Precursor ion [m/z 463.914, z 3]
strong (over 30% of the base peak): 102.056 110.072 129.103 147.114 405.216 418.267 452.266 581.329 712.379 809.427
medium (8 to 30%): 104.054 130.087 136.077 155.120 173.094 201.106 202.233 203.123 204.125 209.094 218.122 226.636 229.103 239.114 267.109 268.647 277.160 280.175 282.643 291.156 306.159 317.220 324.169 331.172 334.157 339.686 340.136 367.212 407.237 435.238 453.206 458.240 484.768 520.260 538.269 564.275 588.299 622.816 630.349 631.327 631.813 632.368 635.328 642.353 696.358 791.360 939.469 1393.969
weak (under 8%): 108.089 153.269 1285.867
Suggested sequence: KSVHEPMYTGLK
Conf.: 0.99
Competing matches: none close
Modified residues: none
Matched intensity: 74%
Precursor neutral mass: 1388.720 Da
Stretches of unproven order: S2-V3, G10-L11
Peaks accounted for:
  102.056 immonium E
  104.054 immonium M
  110.072 immonium H
  129.103 y1-H2O
  130.087 y1-NH3
  136.077 immonium Y
  147.114 y1
  201.106 internal PM-CO
  218.122 b4-NH3^2
  226.636 b4^2
  229.103 internal PM
  239.114 internal HE-CO
  267.109 internal HE
  282.643 b5-NH3^2
  291.156 b5^2
  306.159 internal SVH-H2O
  317.220 y3
  324.169 internal SVH
  331.172 b6-NH3^2
  339.686 b6^2
  405.216 y7^2
  418.267 y4
  435.238 b4-NH3
  452.266 b4
  458.240 precursor-NH3^3
  538.269 y9^2
  564.275 b5-NH3
  581.329 y5
  622.816 y11-NH3^2
  631.327 y11^2
  712.379 y6
  809.427 y7

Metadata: Sample conditions: material: cells; genotype: wild type; treatment: electron donor: methanol; dose: 20 mM; medium: sulfate basal medium with cobalt and vitamin B12; time: mid-exponential phase. Enzymatic digestion was performed using trypsin. Peptides were fragmented with HCD and the spectra were recorded on Orbitrap Exploris 480.